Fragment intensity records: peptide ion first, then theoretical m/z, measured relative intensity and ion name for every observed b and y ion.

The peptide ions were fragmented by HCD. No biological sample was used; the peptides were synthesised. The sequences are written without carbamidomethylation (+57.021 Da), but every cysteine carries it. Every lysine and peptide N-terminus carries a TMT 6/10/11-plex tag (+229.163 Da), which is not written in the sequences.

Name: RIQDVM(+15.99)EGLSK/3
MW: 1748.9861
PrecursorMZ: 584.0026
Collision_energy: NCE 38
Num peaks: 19
193.639 4 b1++
314.211 4 b3++
371.724 100 b4++
376.276 27 y1+
386.271 4 b1+
421.258 15 b5++
463.308 64 y2+
494.776 9 b6++
499.355 3 b2+
559.297 6 b7++
576.392 15 y3+
587.808 6 b8++
627.414 1 b3+
633.413 36 y4+
644.350 1 b9++
742.441 13 b4+
762.456 15 y5+
841.509 4 b5+
909.491 1 y6+

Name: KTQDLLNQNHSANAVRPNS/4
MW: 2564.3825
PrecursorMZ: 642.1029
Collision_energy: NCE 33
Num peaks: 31
106.050 3 y1+
294.218 5 b1++
317.146 15 y3+
344.742 5 b2++
408.771 7 b3++
466.284 52 b4++
473.247 9 y4+
522.826 44 b5++
526.765 25 y10++
550.982 53 b10+++
572.315 16 y5+
579.368 41 b6++
579.993 60 b11+++
583.787 5 y11++
587.428 3 b1+
603.672 17 b12+++
636.390 52 b7++
641.686 31 b13+++
643.352 22 y6+
665.365 24 b14+++
698.388 4 b15+++
700.419 62 b8++
750.422 5 b16+++
757.441 100 b9++
817.922 6 y15++
825.970 3 b10++
828.432 70 y8+
915.464 80 y9+
1052.523 10 y10+
1166.566 3 y11+
1271.772 2 b7+

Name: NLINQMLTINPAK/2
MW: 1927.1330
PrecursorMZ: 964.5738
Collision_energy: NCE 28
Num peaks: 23
344.213 18 b1+
376.276 37 y1+
447.313 4 y2+
457.297 33 b2+
544.366 100 y3+
570.381 60 b3+
658.409 84 y4+
684.424 19 b4+
771.493 21 y5+
812.483 27 b5+
872.540 46 y6+
943.523 39 b6+
985.624 30 y7+
1056.607 35 b7+
1116.665 22 y8+
1157.655 25 b8+
1244.723 10 y9+
1270.739 28 b9+
1358.766 32 y10+
1384.782 34 b10+
1471.850 9 y11+
1552.872 6 b12+
1584.934 4 y12+

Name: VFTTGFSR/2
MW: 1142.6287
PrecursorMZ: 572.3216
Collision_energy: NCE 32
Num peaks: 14
175.119 54 y1+
262.151 7 y2+
329.239 65 b1+
409.219 2 y3+
466.241 8 y4+
476.307 17 b2+
567.289 11 y5+
577.355 18 b3+
668.336 23 y6+
678.402 17 b4+
735.424 70 b5+
815.405 100 y7+
882.492 52 b6+
969.524 38 b7+

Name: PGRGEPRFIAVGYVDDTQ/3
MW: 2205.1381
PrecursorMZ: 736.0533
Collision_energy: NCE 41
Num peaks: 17
147.076 100 y1+
248.124 26 y2+
270.676 4 b3++
363.708 12 b5++
490.285 22 b7++
540.346 10 b3+
563.820 6 b8++
597.367 7 b4+
620.362 11 b9++
655.880 19 b10++
705.414 12 b11++
726.410 48 b5+
733.925 59 b12++
815.457 35 b13++
864.991 6 b14++
922.504 26 b15++
980.018 26 b16++

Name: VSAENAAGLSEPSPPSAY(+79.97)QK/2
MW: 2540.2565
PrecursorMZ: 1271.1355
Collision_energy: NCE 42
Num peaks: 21
329.239 77 b1+
376.276 62 y1+
416.271 61 b2+
487.308 55 b3+
504.334 38 y2+
616.350 73 b4+
730.393 100 b5+
747.364 24 y3+
801.430 69 b6+
818.401 19 y4+
872.468 49 b7+
905.433 27 y5+
906.443 4 y15++
929.489 64 b8+
1002.486 30 y6+
1042.573 28 b9+
1099.539 51 y7+
1129.605 17 b10+
1186.571 4 y8+
1258.648 14 b11+
1283.623 8 y9+

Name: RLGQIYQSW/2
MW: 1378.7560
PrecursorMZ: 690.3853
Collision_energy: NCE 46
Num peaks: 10
205.097 57 y1+
292.129 32 y2+
342.721 77 b4++
386.271 30 b1+
399.263 16 b5++
480.795 11 b6++
556.377 80 b3+
684.435 100 b4+
797.519 23 b5+
960.583 12 b6+

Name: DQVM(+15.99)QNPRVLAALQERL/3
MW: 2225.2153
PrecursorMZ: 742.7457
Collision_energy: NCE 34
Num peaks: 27
132.102 7 y1+
288.203 58 y2+
345.197 100 b1+
417.246 7 y3+
473.256 60 b2+
572.324 58 b3+
607.811 3 b8++
633.388 33 y11++
657.345 5 b9++
658.388 12 y5+
690.410 8 y12++
713.887 3 b10++
719.360 8 b4+
729.425 27 y6+
749.406 10 b11++
754.439 18 y13++
784.924 17 b12++
800.462 38 y7+
827.956 2 y14++
841.466 10 b13++
847.418 3 b5+
905.496 5 b14++
913.547 23 y8+
941.520 7 y16++
961.461 8 b6+
970.017 2 b15++
1012.615 18 y9+

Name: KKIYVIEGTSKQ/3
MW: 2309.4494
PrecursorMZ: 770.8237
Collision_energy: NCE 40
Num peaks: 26
147.076 12 y1+
294.218 4 b1++
472.847 30 b2++
504.334 14 y2+
529.389 36 b3++
587.428 32 b1+
591.366 22 y3+
610.920 100 b4++
660.455 64 b5++
692.414 12 y4+
716.997 33 b6++
749.435 41 y5+
781.518 24 b7++
810.029 13 b8++
862.522 5 y11++
878.478 38 y6+
904.068 5 b10++
944.686 10 b2+
991.562 29 y7+
1057.770 8 b3+
1090.631 11 y8+
1220.833 9 b4+
1253.694 12 y9+
1319.902 7 b5+
1366.778 8 y10+
1432.986 7 b6+

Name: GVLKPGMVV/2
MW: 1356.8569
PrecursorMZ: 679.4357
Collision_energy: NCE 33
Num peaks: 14
217.155 3 y2+
287.192 10 b1+
386.260 24 b2+
428.805 75 b4++
477.331 2 b5++
499.344 16 b3+
502.269 20 y5+
505.842 17 b6++
571.362 86 b7++
620.896 100 b8++
856.602 17 b4+
859.527 10 y6+
972.611 7 y7+
1071.680 2 y8+

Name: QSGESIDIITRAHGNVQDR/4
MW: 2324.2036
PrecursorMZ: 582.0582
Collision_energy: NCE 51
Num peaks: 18
175.119 88 y1+
290.146 8 y2+
358.229 62 b1+
413.202 8 y7++
418.204 9 y3+
445.261 49 b2+
502.282 62 b3+
517.273 9 y4+
577.295 5 y10++
631.325 100 b4+
633.837 9 y11++
688.337 35 y6+
690.379 34 y12++
718.357 42 b5+
747.892 5 y13++
825.396 15 y7+
896.433 13 y8+
946.468 12 b7+

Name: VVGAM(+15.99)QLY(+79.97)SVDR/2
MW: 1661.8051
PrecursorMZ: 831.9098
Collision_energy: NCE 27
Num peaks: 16
175.119 100 y1+
290.146 15 y2+
329.239 92 b1+
428.307 57 b2+
476.246 8 y4+
485.328 10 b3+
556.366 16 b4+
667.794 7 y11++
703.401 8 b5+
719.276 9 y5+
944.544 10 b7+
1178.491 6 y9+
1187.573 6 b8+
1235.513 26 y10+
1334.581 32 y11+
1488.701 28 b11+

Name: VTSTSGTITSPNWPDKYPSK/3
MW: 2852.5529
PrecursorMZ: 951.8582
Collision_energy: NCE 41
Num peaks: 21
329.239 53 b1+
376.276 35 y1+
430.286 26 b2+
463.308 6 y2+
517.318 21 b3+
540.845 36 y5++
560.361 100 y3+
618.366 27 b4+
646.884 17 y7++
705.398 36 b5+
723.424 26 y4+
739.924 6 y8++
762.419 24 b6+
845.472 20 y10++
863.467 59 b7+
976.551 16 b8+
1077.599 14 b9+
1080.682 11 y5+
1147.607 5 b17++
1164.631 8 b10+
1292.761 12 y7+